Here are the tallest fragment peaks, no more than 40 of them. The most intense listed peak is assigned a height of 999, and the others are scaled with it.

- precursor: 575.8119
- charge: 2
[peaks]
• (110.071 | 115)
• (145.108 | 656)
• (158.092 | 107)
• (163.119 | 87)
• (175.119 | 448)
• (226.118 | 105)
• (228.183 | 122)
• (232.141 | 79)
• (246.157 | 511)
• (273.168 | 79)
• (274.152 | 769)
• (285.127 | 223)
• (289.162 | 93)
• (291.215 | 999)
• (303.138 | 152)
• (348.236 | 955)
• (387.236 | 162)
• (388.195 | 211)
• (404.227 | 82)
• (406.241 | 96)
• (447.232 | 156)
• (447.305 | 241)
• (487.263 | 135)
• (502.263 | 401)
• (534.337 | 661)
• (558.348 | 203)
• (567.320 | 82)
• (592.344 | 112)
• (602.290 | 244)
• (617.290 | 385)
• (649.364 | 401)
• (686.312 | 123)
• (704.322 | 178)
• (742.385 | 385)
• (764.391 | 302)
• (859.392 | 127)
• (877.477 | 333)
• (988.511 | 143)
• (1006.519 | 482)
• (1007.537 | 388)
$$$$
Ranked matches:
1. [+144.1021]-EIDDSVGK[+144.1021] - 0.99
Error: -2.5 ppm; Bond coverage: 7 of 7; From protein: N-acetylgalactosamine-6-sulfatase (Galns, Q571E4); Residues whose order the peaks leave open: none
Explained peaks: 145.108: cleaved tag, 246.157: a(1)+, 274.152: b(1)+, 291.215: y(1)+, 348.236: y(2)+, 387.236: b(2)+, 447.305: y(3)+, 502.263: b(3)+, 534.337: y(4)+, 617.290: b(4)+, 649.364: y(5)+, 686.312: b(5)-H2O+, 704.322: b(5)+, 764.391: y(6)+, 877.477: y(7)+

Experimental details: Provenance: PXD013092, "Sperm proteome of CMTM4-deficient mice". Taxonomy: Mus musculus. The proteins had been digested by trypsin. The instrument was Q Exactive.